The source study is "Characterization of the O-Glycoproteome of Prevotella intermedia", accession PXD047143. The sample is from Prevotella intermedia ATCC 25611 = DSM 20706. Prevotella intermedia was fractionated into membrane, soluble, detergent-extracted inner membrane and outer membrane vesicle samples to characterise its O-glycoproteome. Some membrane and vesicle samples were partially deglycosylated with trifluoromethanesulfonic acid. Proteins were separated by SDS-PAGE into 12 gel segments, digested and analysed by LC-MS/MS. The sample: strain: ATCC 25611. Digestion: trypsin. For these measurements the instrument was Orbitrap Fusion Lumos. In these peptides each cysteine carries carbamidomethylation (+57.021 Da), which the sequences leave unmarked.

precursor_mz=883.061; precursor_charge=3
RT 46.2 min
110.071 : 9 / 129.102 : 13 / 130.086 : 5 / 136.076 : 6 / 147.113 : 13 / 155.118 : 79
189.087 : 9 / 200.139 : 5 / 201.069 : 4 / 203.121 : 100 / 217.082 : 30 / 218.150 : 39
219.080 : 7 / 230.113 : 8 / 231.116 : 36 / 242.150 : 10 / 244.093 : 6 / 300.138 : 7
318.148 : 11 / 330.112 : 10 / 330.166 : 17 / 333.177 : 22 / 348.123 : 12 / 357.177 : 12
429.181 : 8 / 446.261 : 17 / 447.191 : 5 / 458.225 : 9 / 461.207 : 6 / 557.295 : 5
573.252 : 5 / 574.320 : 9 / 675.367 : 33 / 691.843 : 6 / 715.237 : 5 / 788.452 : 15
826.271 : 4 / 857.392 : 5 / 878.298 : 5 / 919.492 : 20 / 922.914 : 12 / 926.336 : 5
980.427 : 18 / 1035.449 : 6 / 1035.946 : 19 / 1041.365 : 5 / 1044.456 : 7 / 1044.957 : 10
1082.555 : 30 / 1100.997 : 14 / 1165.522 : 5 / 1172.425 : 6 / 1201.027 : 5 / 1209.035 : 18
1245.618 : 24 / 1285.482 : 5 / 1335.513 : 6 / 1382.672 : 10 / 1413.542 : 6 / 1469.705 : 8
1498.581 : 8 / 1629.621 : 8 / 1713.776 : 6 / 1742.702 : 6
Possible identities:
* VMSELQDMDESHYYMITQLDAK (99%)
Chemical formula: C113H175N27O40S3; Calculated monoisotopic mass: 2646.1652 Da; Bonds covered: 19 of 21; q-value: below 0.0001
Annotation: imm. H at 110.07, y1-H2O at 129.10, y1-NH3 at 130.09, imm. Y at 136.08, y1 at 147.11, int. SE-CO at 189.09, y2-H2O at 200.14, int. MS-H2O at 201.07, a2 at 203.12, int. SE at 217.08, y2 at 218.15, int. MS at 219.08, int. TQ at 230.11, b2 at 231.12, int. LQ at 242.15, int. QD at 244.09, b3-H2O at 300.14, b3 at 318.15, int. MSE-H2O at 330.11, int. SEL at 330.17, y3 at 333.18, int. MSE at 348.12, int. LQD at 357.18, b4-H2O at 429.18, y4 at 446.26, b4 at 447.19, int. SELQ at 458.23, int. MSEL at 461.21, y5-NH3 at 557.30, y5 at 574.32, y6 at 675.37, y11^2 at 691.84, y7 at 788.45, y14^2 at 857.39, y8 at 919.49, y15^2 at 922.91, y16^2 at 980.43, y17-H2O^2 at 1035.45, y17-NH3^2 at 1035.95, y17^2 at 1044.46, y17^2 iso1 at 1044.96, y9 at 1082.56, y18^2 at 1101.00, y19^2 at 1165.52, y20^2 at 1209.04, y10 at 1245.62, y11 at 1382.67, y12 at 1469.71, y14 at 1713.78